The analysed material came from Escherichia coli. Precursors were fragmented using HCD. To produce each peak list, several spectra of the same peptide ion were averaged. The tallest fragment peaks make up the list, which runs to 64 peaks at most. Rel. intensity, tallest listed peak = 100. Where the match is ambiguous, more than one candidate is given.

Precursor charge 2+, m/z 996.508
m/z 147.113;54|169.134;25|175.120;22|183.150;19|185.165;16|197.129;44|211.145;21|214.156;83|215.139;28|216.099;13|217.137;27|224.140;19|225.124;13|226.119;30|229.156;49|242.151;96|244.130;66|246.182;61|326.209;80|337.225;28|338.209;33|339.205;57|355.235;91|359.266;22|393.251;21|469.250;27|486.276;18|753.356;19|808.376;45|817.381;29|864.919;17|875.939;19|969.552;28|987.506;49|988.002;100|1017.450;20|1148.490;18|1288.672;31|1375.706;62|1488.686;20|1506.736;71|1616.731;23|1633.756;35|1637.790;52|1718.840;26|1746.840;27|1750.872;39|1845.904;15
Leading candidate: QLLMMSGFDRYYQIVK
How sure: confident
Other possibilities: none in contention
Elemental formula: C91H142N22O24S2 | Calculated mass: 1991.0009 Da | Explained intensity: 71% | Bond coverage: 10 of 15 | Species: Escherichia coli
Peak annotations: 147.113 = y1; 214.156 = a2; 224.140 = b2-H2O; 225.124 = b2-NH3; 229.156 = y2-NH3; 242.151 = b2; 246.182 = y2; 337.225 = b3-H2O; 338.209 = b3-NH3; 355.235 = b3; 359.266 = y3; 469.250 = b4-NH3; 486.276 = b4; 753.356 = b12^2; 808.376 = b13-H2O^2; 817.381 = b13^2; 864.919 = b14-H2O^2; 875.939 = y14^2; 969.552 = y7; 987.506 = precursor-H2O^2; 988.002 = precursor-NH3^2; 1288.672 = y10; 1375.706 = y11; 1506.736 = y12; 1616.731 = b13-NH3; 1633.756 = b13; 1637.790 = y13; 1718.840 = a14; 1746.840 = b14; 1750.872 = y14; 1845.904 = b15